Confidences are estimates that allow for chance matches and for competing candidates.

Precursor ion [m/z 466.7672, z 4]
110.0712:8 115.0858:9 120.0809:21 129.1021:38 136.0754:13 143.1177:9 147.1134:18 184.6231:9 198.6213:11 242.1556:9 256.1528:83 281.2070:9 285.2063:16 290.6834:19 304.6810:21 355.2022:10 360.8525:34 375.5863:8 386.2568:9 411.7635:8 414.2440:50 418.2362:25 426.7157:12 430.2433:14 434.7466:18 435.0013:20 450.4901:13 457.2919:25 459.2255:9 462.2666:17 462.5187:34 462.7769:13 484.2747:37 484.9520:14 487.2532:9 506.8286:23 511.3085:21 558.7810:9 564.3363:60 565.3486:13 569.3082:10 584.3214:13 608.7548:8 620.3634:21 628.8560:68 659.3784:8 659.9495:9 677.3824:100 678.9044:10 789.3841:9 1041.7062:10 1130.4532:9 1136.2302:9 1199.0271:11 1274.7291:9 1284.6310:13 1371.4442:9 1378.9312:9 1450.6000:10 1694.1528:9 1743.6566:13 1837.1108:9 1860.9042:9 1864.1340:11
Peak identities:
* 129.10 = y1-18
* 147.11 = y1
* 198.62 = b3-18^2+
* 256.15 = b4^2+
* 285.21 = b2
* 304.68 = b5^2+
* 386.26 = a3
* 414.24 = b3
* 426.72 = b7^2+
* 457.29 = y8^2+
* 462.27 = prec-18^4+
* 462.52 = prec-17^4+
* 484.27 = y13^3+
* 506.83 = y9^2+
* 511.31 = b4
* 564.34 = y10^2+
* 628.86 = y11^2+
* 677.38 = y12^2+
Match: RKEPPEDVAQRAARLK
Probability correct: 99%
Molecular formula: C79H138N28O24
Theoretical neutral mass: 1863.0439 Da
Mass error: -2.2 ppm
Source protein: tRNA (guanine(26)-N(2))-dimethyltransferase (TRMT1, Q9NXH9)
Position in protein: 587-602
Taxon: Homo sapiens
Precursor neutral mass: 1863.040 Da
Order not fixed by the main ion series: R1-K2, A9-L15

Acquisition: Sample species: Homo sapiens. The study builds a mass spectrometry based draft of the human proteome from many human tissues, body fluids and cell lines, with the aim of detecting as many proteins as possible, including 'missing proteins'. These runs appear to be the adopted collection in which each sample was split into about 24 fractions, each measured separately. The digesting enzyme was trypsin. Ion dissociation was performed by HCD.